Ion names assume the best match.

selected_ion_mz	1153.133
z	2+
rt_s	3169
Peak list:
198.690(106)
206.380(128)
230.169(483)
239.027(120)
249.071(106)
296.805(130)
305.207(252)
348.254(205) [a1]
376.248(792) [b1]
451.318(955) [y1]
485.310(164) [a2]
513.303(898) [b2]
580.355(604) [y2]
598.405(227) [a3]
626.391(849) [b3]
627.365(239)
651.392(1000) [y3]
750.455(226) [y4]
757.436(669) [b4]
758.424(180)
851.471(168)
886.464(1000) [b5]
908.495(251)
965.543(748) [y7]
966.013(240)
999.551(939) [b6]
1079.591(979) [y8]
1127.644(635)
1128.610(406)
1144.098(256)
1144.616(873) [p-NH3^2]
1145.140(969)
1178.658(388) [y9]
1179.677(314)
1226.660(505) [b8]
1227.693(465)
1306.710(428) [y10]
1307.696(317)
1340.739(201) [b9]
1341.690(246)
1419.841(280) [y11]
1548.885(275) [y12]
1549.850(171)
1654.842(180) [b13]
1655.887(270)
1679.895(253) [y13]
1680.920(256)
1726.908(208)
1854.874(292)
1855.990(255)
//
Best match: (+304.21)-AHLMEIQVNGGTVAEK(+304.21) (high)
PTMs: a TMTpro tag on the N-terminus and a TMTpro tag on K16
Explained intensity: 65%
Bonds covered: 13 of 15
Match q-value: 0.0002
From protein: Large ribosomal subunit protein uL3 (RPL3, P39023)
Position in protein: 178-193
Neutral mass: 2304.251 Da
Residues whose order the peaks leave open: G10-T12

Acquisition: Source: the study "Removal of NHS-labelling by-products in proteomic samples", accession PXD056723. The study covers Homo sapiens and Bos taurus. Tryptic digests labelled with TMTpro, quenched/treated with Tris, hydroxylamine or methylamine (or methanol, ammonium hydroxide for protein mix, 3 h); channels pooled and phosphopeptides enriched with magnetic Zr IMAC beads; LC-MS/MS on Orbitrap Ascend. Sample details: strain: Expi293; material: cell line tryptic peptides; treatment: Tris quench. Digest: trypsin. Acquisition: HCD on Orbitrap Ascend.